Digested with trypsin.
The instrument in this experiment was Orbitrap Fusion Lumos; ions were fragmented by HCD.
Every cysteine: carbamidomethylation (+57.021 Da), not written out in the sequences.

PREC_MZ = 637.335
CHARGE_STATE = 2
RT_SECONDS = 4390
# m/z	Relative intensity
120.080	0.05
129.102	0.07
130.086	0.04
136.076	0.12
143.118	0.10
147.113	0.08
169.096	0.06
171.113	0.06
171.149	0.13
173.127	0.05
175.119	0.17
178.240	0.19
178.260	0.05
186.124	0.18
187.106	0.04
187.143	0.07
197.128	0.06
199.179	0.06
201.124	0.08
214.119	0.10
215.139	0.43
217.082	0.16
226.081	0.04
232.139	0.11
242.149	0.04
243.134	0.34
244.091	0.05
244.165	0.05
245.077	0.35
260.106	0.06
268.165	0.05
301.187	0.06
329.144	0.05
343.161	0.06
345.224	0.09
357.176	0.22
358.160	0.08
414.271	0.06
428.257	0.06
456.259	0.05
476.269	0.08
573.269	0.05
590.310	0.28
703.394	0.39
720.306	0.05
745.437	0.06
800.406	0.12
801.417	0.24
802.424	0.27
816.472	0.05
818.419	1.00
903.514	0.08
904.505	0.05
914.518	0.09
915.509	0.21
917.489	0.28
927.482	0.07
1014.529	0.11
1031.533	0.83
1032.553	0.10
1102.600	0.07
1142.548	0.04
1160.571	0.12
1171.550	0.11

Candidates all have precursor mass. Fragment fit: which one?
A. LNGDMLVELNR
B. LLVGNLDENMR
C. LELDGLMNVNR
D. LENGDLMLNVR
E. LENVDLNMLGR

Answer: E
The counts of b and y ions that match are 2 for A, 2 for B, 4 for C, 7 for D and 12 for E.

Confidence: secure
Explained peaks:
* 143.118 = internal-LG-CO
* 171.113 = internal-LG
* 175.119 = y1+
* 186.124 = internal-NV-CO
* 214.119 = internal-NV
* 215.139 = a2+
* 226.081 = internal-EN-H2O
* 232.139 = y2+
* 243.134 = b2+
* 244.091 = internal-EN
* 329.144 = internal-NVD
* 343.161 = internal-ENV
* 345.224 = y3+
* 357.176 = b3+
* 476.269 = y4+
* 590.310 = y5+
* 703.394 = y6+
* 800.406 = y7-H2O+
* 818.419 = y7+
* 917.489 = y8+
* 1031.533 = y9+
* 1160.571 = y10+